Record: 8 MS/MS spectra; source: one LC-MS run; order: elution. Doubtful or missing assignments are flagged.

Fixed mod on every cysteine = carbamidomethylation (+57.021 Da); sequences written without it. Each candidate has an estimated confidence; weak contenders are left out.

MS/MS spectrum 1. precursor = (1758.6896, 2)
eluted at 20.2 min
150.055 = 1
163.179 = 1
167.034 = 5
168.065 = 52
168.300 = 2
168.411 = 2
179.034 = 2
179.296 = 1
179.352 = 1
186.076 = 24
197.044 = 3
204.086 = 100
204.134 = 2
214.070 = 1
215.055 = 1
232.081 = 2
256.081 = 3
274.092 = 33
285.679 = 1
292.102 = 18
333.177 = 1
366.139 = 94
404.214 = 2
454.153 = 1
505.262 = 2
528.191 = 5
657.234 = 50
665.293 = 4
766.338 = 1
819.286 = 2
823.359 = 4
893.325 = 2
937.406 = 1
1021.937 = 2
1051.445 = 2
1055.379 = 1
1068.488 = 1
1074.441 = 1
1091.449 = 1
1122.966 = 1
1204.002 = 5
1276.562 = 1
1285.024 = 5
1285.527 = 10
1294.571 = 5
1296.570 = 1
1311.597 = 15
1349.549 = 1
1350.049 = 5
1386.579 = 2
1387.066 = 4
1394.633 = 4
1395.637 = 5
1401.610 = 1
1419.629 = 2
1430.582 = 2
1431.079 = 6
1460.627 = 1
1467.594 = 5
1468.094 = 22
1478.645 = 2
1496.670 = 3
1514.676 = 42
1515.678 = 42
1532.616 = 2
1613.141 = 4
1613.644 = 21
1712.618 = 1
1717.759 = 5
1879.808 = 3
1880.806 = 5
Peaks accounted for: y2 204.134, y3 333.177, y4 404.214, y5 505.262, y6 665.293, y7 766.338, y8 823.359, y9 937.406, y10 1051.445, b10-NH3 1091.449, HexNAc-2H2O 168.065, HexNAc-H2O 186.076, HexNAc 204.086, NeuAc-H2O 274.092, NeuAc 292.102, HexHexNAc 366.139, Hex2HexNAc 528.191, HexHexNAcNeuAc 657.234, Y0 1311.597, Y1 1514.676, Y2 1717.759, Y3 1879.808, Y1 isotope 1515.678, Y3 isotope 1880.806
Shortlist:
* FLNN(+2204.77)GTCTAEGK, 0.90
Chemical formula: C138H222N22O81S
Intensity explained: 76%
Neutral mass: 3515.365 Da

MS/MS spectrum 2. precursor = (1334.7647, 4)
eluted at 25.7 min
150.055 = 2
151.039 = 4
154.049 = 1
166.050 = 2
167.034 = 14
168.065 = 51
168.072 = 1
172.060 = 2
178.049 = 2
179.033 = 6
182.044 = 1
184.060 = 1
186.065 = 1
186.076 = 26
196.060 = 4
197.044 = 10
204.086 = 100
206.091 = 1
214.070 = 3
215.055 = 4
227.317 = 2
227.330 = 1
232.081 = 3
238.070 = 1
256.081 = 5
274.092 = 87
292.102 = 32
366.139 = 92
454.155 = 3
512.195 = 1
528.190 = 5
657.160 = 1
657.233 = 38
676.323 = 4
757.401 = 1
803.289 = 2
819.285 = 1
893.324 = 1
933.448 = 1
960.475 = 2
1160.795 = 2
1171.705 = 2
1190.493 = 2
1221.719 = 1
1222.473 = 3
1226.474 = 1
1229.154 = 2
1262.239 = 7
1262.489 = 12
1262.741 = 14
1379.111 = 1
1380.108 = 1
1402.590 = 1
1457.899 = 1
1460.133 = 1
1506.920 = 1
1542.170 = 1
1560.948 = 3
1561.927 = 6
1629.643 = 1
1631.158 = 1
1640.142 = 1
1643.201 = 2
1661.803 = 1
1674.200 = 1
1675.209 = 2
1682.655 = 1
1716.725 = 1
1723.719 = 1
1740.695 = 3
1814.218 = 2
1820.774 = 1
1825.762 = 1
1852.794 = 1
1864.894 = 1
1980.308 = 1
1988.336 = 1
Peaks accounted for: none made
Shortlist: no peptide assigned
Neutral mass: 5335.030 Da

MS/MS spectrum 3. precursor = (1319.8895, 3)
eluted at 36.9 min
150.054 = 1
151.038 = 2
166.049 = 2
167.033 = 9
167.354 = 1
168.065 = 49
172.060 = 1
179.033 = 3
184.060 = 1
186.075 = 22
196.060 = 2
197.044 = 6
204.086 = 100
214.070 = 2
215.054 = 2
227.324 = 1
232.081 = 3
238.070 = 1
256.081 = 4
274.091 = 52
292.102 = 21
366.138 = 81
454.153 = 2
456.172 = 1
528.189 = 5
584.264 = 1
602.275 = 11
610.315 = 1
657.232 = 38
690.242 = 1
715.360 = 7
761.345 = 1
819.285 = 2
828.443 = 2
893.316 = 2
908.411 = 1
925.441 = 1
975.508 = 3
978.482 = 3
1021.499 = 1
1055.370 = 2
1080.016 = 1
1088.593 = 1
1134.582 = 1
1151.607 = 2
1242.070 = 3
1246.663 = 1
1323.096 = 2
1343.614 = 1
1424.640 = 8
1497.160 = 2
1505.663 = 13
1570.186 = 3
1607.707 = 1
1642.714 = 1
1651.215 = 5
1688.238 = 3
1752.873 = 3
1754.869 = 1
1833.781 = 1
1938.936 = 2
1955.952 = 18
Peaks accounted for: y5 602.275, y6 715.360, y7 828.443, y8 975.508, y9 1088.593, y11 1246.663, b9 925.441, b11 1151.607, y5-H2O 584.264, b8-NH3 761.345, b9-NH3 908.411, b10-NH3 1021.499, b11-NH3 1134.582, HexNAc-2H2O 168.065, HexNAc-H2O 186.075, HexNAc 204.086, NeuAc-H2O 274.091, NeuAc 292.102, HexHexNAc 366.138, Hex2HexNAc 528.189, HexHexNAcNeuAc 657.232, Y1²⁺ 978.482, Y2²⁺ 1080.016, Y4²⁺ 1242.070, Y5²⁺ 1323.096, Y0 1752.873, Y1 1955.952, int. PDQD 456.172
Shortlist:
* YTGN(+2204.77)ASALFILPDQDK, 0.90
Chemical formula: C163H257N25O87
Intensity explained: 82%
Neutral mass: 3956.647 Da

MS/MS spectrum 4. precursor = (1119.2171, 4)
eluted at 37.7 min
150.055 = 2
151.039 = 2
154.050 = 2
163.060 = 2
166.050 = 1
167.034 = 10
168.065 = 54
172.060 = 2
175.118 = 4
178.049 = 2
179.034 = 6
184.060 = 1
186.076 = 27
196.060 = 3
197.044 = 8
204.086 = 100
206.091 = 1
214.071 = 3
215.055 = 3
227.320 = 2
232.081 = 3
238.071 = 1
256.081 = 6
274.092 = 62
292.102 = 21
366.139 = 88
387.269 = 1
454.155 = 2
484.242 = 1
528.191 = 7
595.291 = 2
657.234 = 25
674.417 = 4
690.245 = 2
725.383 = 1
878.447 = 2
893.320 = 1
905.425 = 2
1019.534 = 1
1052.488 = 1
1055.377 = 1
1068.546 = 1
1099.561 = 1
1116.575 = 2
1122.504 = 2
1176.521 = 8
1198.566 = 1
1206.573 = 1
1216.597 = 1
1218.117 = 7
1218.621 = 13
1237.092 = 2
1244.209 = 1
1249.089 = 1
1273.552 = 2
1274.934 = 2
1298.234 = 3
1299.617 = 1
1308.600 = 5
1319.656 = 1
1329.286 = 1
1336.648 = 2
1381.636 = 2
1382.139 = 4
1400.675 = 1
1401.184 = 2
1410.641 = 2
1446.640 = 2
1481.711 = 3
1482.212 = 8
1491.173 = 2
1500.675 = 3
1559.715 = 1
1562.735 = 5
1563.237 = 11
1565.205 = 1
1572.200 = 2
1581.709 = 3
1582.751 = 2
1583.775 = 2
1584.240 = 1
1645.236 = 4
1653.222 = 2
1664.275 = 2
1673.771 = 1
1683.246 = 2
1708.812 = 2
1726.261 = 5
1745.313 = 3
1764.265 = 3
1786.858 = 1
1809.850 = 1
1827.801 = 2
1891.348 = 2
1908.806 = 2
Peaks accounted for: y1 175.118, y7 905.425, y8 1052.488, y12 1446.640, y13 1559.715, y14 1673.771, y15 1786.858, b11 1198.566, HexNAc-2H2O 168.065, HexNAc-H2O 186.076, HexNAc 204.086, NeuAc-H2O 274.092, NeuAc 292.102, HexHexNAc 366.139, Hex2HexNAc 528.191, HexHexNAcNeuAc 657.234, Y1²⁺ 1308.600, Y1+Fuc²⁺ 1381.636, Y3²⁺ 1491.173, Y4²⁺ 1572.200, Y5²⁺ 1653.222, Y1+Fuc²⁺ isotope 1382.139
Shortlist:
* FN(+2059.73)TTYINIGSSYFPEHGYFR at M+1, 0.90
Chemical formula: C193H282N32O89
Intensity explained: 67%
Neutral mass: 4472.839 Da (M+1 peak)

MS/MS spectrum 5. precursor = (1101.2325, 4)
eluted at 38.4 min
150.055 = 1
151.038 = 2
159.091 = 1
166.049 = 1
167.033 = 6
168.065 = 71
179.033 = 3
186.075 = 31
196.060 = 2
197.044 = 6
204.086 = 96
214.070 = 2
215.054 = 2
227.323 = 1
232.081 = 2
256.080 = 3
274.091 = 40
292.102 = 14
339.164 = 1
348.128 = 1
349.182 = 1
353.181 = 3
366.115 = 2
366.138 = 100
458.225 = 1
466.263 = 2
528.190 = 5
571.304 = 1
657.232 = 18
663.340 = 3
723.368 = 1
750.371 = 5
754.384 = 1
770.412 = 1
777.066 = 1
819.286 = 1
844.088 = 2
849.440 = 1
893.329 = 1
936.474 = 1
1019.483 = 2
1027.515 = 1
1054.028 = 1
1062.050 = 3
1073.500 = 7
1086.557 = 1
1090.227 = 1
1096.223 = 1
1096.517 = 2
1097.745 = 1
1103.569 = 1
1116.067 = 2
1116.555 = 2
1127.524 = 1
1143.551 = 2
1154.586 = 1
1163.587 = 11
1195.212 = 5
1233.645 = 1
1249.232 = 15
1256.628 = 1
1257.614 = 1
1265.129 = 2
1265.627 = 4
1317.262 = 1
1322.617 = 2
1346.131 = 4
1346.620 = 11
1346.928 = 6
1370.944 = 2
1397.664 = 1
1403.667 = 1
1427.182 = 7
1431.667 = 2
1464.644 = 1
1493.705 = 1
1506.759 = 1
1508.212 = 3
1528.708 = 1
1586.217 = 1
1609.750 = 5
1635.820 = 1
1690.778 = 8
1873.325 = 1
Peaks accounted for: y6 754.384, b4 458.225, b5 571.304, b10 1143.551, b11 1256.628, b13 1506.759, HexNAc-2H2O 168.065, HexNAc-H2O 186.075, HexNAc 204.086, NeuAc-H2O 274.091, NeuAc 292.102, HexHexNAc 366.138, Hex2HexNAc 528.190, HexHexNAcNeuAc 657.232, Y0²⁺ 1062.050, Y1²⁺ 1163.587, Y2²⁺ 1265.129, Y4²⁺ 1427.182, Y5²⁺ 1508.212, Y2²⁺ isotope 1265.627
Shortlist:
* VDKDLQSLEDILHQVEN(+2278.81)K, 0.90
Chemical formula: C178H293N31O96
Intensity explained: 72%
Neutral mass: 4400.901 Da

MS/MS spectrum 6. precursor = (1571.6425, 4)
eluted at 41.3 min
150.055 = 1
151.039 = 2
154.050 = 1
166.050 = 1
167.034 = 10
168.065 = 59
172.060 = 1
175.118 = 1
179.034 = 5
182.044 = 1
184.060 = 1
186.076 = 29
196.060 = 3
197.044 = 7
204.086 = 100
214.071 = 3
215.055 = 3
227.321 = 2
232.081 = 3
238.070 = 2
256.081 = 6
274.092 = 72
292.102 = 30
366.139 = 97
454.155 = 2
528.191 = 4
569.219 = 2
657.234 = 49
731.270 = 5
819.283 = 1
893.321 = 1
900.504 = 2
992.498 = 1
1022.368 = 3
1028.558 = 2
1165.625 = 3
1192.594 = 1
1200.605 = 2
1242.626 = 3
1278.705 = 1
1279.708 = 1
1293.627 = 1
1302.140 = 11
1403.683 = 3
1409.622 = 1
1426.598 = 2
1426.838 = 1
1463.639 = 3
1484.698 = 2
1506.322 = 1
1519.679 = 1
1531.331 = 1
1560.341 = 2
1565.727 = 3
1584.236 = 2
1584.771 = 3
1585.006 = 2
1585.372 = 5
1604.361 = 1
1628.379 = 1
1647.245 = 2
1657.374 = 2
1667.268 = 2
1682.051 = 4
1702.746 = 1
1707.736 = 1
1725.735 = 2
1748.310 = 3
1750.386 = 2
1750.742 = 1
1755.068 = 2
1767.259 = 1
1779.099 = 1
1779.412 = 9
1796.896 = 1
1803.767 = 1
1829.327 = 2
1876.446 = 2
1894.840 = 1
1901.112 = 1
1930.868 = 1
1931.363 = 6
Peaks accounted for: y1 175.118, y7 900.504, y8 1028.558, y9 1165.625, y10 1278.705, HexNAc-2H2O 168.065, HexNAc-H2O 186.076, HexNAc 204.086, NeuAc-H2O 274.092, NeuAc 292.102, HexHexNAc 366.139, Hex2HexNAc 528.191, HexHexNAcNeuAc 657.234, Y0²⁺ 1200.605, Y1²⁺ 1302.140, Y2²⁺ 1403.683, Y3²⁺ 1484.698, Y4²⁺ 1565.727, y10 isotope 1279.708
Shortlist:
* FNLTETSEAEIHQSFQHLLR with an N-glycan of about 3883 Da, composition not settled, 0.90
Neutral mass: 6282.541 Da

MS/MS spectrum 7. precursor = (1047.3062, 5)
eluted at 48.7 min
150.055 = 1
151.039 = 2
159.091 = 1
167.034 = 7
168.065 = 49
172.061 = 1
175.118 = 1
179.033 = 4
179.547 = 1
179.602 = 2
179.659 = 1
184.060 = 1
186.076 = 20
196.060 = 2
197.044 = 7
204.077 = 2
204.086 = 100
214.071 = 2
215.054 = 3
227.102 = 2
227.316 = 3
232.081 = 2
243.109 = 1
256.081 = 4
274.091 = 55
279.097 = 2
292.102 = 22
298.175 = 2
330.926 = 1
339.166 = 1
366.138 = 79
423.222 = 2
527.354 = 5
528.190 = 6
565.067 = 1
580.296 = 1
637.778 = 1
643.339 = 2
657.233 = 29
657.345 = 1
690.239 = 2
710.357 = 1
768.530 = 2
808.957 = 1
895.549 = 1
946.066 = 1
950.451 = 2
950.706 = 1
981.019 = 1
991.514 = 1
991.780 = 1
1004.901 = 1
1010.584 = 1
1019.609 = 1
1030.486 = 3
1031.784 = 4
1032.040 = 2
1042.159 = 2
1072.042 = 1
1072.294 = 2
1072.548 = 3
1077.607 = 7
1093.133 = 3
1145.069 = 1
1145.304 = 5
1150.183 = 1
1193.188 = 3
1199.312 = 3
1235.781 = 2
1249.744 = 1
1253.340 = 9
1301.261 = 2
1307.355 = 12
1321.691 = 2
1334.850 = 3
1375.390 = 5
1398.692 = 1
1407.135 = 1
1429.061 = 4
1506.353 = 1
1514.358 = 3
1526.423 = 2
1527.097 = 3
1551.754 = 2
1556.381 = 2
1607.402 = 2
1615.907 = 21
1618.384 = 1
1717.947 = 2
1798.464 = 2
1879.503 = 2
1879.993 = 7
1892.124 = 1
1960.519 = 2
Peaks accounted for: y5 527.354, y7 768.530, y11 1235.781, y12 1334.850, y16²⁺ 895.549, y17²⁺ 946.066, y18²⁺ 1019.609, y19²⁺ 1093.133, y21²⁺ 1193.188, y22²⁺ 1249.744, b6 643.339, y18-H2O²⁺ 1010.584, HexNAc-2H2O 168.065, HexNAc-H2O 186.076, HexNAc 204.086, NeuAc-H2O 274.091, NeuAc 292.102, HexHexNAc 366.138, Hex2HexNAc 528.190, HexHexNAcNeuAc 657.233, Y1³⁺ 1077.607, Y2³⁺ 1145.304, Y3³⁺ 1199.312, Y4³⁺ 1253.340, Y5³⁺ 1307.355, Y0²⁺ 1514.358, Y1²⁺ 1615.907, Y3²⁺ 1798.464, Y4²⁺ 1879.503, Y5²⁺ 1960.519, int. NQ 243.109, Y4²⁺ isotope 1879.993
Shortlist:
* VSN(+2204.77)QTLSLFFTVLQDVPVRDLKPAIVK, 0.90
Chemical formula: C224H367N41O100
Intensity explained: 79%
Neutral mass: 5231.495 Da

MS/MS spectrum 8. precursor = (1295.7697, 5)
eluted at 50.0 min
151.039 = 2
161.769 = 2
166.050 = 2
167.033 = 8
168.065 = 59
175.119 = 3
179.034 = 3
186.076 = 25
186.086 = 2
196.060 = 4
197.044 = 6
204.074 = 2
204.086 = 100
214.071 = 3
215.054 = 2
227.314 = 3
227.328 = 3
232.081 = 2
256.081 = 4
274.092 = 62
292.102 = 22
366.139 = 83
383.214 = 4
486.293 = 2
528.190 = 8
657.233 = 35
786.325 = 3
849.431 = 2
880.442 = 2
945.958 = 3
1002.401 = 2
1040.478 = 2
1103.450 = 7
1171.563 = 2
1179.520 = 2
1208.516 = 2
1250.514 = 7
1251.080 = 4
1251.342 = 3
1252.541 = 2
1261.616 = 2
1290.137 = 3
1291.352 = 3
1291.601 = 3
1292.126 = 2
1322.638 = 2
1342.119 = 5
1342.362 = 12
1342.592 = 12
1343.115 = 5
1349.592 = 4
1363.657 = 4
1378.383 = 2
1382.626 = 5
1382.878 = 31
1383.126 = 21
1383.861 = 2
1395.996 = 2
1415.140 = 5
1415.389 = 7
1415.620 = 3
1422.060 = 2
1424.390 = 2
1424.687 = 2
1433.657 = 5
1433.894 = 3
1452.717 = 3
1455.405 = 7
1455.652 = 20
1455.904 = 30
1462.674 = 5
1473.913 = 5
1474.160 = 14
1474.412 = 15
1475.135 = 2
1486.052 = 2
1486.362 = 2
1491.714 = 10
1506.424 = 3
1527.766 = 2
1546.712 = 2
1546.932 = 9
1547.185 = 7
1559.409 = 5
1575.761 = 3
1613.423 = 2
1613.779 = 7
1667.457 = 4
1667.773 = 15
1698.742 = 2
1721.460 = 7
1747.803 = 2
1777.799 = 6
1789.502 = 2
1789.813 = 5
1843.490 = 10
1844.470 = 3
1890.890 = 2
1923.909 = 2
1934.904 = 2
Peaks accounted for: y1 175.119, y3 383.214, y6 786.325, y8 1002.401, y9 1103.450, y10 1250.514, y11 1349.592, y12 1462.674, y13 1575.761, y15 1777.799, y16 1890.890, y16²⁺ 945.958, y22²⁺ 1261.616, y23²⁺ 1290.137, y24²⁺ 1363.657, b8 849.431, b18-H2O 1934.904, b27-NH3²⁺ 1452.717, HexNAc-2H2O 168.065, HexNAc-H2O 186.076, HexNAc 204.086, NeuAc-H2O 274.092, NeuAc 292.102, HexHexNAc 366.139, Hex2HexNAc 528.190, HexHexNAcNeuAc 657.233, Y5⁴⁺ 1291.352, Y1³⁺ 1491.714, Y2³⁺ 1559.409, Y3³⁺ 1613.423, Y4³⁺ 1667.457, Y5³⁺ 1721.460, Y5⁴⁺ isotope 1291.601
Shortlist:
* FGHSAVLHN(+2204.77)STMYVFGGFNSLLLSDILVFTSEQCDAHR, 0.90
Chemical formula: C275H421N57O118S2
Intensity explained: 57%
Neutral mass: 6473.812 Da

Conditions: Conditions of this sample: material: plasma. Proteins were digested with trypsin. MS/MS fragmentation: HCD.